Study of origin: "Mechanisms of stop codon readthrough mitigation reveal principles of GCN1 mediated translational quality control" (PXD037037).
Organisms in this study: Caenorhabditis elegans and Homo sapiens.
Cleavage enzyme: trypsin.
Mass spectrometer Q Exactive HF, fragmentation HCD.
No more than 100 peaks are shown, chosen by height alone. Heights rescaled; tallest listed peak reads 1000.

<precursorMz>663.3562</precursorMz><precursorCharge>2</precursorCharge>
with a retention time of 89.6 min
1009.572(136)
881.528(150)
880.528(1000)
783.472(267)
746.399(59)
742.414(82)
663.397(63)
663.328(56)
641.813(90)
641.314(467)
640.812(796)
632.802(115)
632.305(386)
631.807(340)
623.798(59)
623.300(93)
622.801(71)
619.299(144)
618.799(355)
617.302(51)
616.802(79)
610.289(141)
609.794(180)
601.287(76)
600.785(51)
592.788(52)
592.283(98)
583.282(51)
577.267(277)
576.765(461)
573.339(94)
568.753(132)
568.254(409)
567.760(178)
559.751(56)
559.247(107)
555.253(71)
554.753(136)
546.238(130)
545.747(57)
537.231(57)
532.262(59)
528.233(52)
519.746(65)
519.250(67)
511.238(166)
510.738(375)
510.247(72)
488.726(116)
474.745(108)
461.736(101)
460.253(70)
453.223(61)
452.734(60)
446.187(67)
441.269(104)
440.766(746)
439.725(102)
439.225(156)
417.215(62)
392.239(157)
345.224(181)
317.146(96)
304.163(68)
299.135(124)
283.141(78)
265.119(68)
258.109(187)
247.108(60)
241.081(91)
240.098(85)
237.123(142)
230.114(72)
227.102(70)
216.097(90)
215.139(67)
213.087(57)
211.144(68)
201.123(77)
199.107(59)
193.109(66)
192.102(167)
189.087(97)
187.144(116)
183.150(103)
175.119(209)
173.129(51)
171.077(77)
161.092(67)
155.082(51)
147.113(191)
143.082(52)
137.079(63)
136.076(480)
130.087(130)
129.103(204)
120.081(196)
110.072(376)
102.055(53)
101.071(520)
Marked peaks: 101.071 immonium Q | 102.055 immonium E | 161.092 a2+ | 171.077 b2-H2O+ | 175.119 y1+ | 189.087 b2+ | 299.135 b3-H2O+ | 317.146 b3+ | 345.224 y3+ | 392.239 y7++ | 440.766 y8++ | 441.269 internal IIDV | 446.187 b4+ | 460.253 y4+ | 573.339 y5+ | 783.472 y7+ | 880.528 y8+ | 881.528 y8+ isotope | 1009.572 y9+
Rank 1: TSQEPPIIDVAR
How sure: firm, 99%
Modifications: none | Formula: C57H96N16O20 | Calculated mass: 1324.6987 Da | Explained intensity: 27% | Organism: Caenorhabditis elegans | Order not shown by the fragments: T1-S2, P6-I7, V10-A11